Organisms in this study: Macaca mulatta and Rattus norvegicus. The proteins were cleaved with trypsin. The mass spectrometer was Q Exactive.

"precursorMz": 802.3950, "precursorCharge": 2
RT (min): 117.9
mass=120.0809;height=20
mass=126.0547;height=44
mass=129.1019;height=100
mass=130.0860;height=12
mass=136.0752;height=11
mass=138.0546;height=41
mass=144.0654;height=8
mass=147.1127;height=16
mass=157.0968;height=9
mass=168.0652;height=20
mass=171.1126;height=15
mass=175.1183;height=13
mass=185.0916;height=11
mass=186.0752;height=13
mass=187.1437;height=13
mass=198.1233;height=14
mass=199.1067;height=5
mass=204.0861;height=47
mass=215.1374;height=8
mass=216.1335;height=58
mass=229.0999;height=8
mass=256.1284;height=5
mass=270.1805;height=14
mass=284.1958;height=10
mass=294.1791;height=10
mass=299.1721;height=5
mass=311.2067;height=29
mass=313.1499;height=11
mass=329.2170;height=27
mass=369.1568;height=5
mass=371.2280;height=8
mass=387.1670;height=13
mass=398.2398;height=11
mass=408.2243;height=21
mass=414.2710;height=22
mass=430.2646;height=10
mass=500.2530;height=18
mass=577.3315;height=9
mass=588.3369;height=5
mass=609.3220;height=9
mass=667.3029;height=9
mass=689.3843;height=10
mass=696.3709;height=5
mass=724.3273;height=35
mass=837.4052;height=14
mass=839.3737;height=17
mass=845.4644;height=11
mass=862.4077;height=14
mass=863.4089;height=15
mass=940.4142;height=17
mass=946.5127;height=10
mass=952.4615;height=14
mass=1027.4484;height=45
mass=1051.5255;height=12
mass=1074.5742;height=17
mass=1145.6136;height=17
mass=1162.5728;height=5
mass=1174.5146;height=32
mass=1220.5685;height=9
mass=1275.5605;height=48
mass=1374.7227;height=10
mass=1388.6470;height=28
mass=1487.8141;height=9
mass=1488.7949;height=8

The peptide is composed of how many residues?
Its length is 15 residues.

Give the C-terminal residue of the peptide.
Lysine, symbol K.

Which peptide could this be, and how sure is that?
SKLTFSCLGGSDNFK [confident]

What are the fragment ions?
120.08 → immonium F
129.10 → y1-18
130.09 → y1-17
147.11 → y1
171.11 → int LG
187.14 → int LT-28
198.12 → b2-18
199.11 → b2-17
215.14 → int LT
216.13 → b2
294.18 → y2
311.21 → b3-18
329.22 → b3
408.22 → y3
430.26 → b4
577.33 → b5
667.30 → y6
724.33 → y7
837.41 → y8
940.41 → y9
1027.45 → y10
1174.51 → y11
1275.56 → y12
1388.65 → y13

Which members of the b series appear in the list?
b2, b3, b4 and b5.